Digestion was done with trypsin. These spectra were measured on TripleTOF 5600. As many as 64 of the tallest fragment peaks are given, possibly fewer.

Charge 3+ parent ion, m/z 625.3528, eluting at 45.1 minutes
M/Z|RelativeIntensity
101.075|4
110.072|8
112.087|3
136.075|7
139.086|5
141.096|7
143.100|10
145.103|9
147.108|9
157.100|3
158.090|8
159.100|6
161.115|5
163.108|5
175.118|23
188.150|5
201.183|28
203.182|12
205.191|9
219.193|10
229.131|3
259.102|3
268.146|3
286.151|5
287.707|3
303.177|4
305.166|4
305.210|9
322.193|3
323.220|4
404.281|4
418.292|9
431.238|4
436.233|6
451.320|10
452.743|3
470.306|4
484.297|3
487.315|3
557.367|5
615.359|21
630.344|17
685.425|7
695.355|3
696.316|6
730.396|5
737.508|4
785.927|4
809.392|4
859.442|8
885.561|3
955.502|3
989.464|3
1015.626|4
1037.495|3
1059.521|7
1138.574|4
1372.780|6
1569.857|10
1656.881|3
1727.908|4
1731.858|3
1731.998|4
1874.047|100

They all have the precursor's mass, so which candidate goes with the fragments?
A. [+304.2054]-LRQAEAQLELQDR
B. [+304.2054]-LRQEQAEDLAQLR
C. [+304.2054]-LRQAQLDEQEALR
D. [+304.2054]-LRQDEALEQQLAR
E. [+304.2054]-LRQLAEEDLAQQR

The answer is E. b and y ions with a match: 3 for A, 3 for B, 3 for C, 5 for D and 12 for E.

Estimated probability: 99%
Fragment ions:
1874.05,precursor
175.12,y1
615.36,y5
630.34,b8²⁺
418.29,b1
158.09,y1-NH3
859.44,y7
685.43,b3-NH3
1059.52,y9
1372.78,b9
286.15,y2-NH3
557.37,b2-NH3
730.40,y6
303.18,y2
1015.63,b6
431.24,y3
287.71,b2²⁺
112.09,immonium R-NH3